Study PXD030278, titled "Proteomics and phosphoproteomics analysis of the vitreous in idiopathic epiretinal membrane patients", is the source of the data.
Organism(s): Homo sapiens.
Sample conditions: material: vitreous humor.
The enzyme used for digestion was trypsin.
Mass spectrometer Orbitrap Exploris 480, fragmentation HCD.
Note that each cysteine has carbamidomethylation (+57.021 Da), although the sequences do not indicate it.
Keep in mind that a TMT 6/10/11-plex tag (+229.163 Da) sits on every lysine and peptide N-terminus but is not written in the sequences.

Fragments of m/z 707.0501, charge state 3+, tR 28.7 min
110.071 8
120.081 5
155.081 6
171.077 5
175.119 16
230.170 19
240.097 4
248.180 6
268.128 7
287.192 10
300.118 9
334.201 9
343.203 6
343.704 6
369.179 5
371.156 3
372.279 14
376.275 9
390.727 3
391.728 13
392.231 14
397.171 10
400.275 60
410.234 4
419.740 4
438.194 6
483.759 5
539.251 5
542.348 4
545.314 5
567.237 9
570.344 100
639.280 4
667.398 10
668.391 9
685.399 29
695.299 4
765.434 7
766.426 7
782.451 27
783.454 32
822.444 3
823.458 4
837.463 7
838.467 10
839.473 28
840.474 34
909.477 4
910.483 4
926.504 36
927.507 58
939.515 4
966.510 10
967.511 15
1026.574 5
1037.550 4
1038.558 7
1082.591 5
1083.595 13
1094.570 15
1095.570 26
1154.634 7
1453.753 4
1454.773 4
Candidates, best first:
  GLP(+15.99)GPP(+15.99)GEAGVSGPP(+15.99)GGIGLR, 75%
Measured neutral mass: 2118.128 Da
Peak assignments:
- int(GP), 155.081
- int(P(+15.99)G), 171.077
- y1, 175.119
- whole tag, 230.170
- int(P(+15.99)GP), 268.128
- b1, 287.192
- int(P(+15.99)GE), 300.118
- y7^2+, 343.203
- int(P(+15.99)GEA), 371.156
- a2, 372.279
- y8^2+, 391.728
- int(PP(+15.99)GE), 397.171
- b2, 400.275
- a4, 542.348
- int(P(+15.99)GPP(+15.99)GE), 567.237
- b4, 570.344
- b5, 667.398
- y7, 685.399
- y8, 782.451
- y9-17, 822.444
- b7, 837.463
- y9, 839.473
- y10-17, 909.477
- y10-17 13C, 910.483
- y10, 926.504
- b8, 966.510
- b9, 1037.550
- y12, 1082.591
- b10, 1094.570